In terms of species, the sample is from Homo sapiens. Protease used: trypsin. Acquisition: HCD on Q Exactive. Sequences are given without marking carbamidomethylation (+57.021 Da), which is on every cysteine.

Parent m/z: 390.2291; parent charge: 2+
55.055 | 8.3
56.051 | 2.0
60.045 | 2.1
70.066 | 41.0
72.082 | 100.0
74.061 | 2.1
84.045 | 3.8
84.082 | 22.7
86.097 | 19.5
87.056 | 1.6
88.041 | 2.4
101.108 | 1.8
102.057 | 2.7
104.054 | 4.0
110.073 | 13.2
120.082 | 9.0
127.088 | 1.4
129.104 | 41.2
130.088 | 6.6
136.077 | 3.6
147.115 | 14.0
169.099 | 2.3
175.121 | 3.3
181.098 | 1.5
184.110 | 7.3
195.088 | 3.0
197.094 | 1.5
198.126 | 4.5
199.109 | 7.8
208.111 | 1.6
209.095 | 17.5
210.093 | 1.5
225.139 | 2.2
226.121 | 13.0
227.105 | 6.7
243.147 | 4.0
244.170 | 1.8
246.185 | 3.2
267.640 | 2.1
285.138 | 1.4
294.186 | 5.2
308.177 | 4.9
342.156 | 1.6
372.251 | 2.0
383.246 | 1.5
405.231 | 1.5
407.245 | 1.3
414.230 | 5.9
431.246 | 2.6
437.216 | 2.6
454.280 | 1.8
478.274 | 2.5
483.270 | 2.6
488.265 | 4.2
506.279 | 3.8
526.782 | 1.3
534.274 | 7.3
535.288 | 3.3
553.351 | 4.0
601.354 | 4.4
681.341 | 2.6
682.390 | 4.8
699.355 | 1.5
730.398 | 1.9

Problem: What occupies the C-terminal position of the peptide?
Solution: That is lysine (K).

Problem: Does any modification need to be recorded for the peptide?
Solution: None to report.

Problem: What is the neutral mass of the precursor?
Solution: Take the m/z, subtract 1.00728, multiply what remains by 2, and you get 778.444 Da.

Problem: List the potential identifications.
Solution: PEVAHVK (firm)

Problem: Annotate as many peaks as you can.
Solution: 147.12: y1 | 246.19: y2 | 383.25: y3 | 454.28: y4 | 553.35: y5 | 682.39: y6 | 227.11: b2 | 534.27: b5 | 267.64: b5++ | 129.10: y1-H2O | 130.09: y1-NH3 | 209.10: b2-H2O | 199.11: a2 | 506.28: a5 | 308.18: int VAH | 407.25: int VAHV | 437.22: int EVAH | 70.07: Imm-P | 72.08: Imm-V | 84.05: Imm-E-H2O | 84.08: Imm-K-NH3 | 101.11: Imm-K | 102.06: Imm-E | 110.07: Imm-H